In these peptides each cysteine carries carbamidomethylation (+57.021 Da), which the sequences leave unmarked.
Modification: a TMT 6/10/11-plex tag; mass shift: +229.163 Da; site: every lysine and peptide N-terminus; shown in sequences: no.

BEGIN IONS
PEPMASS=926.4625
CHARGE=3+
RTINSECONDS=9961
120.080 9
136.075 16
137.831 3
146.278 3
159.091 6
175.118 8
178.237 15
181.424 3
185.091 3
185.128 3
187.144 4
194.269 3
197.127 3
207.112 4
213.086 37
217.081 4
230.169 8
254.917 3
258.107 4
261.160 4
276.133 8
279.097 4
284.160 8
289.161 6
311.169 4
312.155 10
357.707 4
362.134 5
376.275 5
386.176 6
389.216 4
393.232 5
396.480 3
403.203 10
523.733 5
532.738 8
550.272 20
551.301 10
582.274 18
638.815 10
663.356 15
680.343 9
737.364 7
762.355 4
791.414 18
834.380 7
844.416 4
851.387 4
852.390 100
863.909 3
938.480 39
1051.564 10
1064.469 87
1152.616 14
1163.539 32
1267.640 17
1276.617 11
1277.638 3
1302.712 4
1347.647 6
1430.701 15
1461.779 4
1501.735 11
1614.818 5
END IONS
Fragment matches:
175.118  y1
289.161  y2
403.203  y3
550.272  y4
663.356  y5
791.414  y6
938.480  y7
1051.564  y8
1152.616  y9
1267.640  y10
1430.701  y11
1501.735  y12
1614.818  y13
393.232  b1
551.301  b3
680.343  b4
737.364  b5
852.390  b6
1064.469  b8
1163.539  b9
1276.617  b10
1347.647  b11
386.176  y3-NH3
834.380  b6-H2O
185.091  int(DP-CO)
185.128  int(LA)
213.086  int(DP)
217.081  int(DT)
258.107  int(AEG)
261.160  int(IF)
276.133  int(FQ)
279.097  int(YD)
312.155  int(PDV)
389.216  int(IFQ)
120.080  imm. F
136.075  imm. Y
230.169  cleaved tag
1277.638  b10 isotope
Suggested sequence: YSAEGDPDVLAYDTIFQIFNNR (0.99)
Mass error: +3.9 ppm
Explained intensity: 81%
Bond coverage: 19 of 21
Order not shown by the fragments: S2-A3, P7-D8

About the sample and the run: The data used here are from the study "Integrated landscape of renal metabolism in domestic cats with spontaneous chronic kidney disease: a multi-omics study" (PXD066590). In terms of species, the sample is from Felis catus. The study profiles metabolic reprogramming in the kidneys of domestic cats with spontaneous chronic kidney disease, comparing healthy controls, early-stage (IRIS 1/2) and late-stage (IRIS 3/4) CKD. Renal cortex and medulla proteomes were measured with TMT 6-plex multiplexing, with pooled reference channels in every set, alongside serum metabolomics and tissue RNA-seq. Sample conditions: material: kidney cortex. enzyme=trypsin. MS instrument: Orbitrap Fusion Lumos.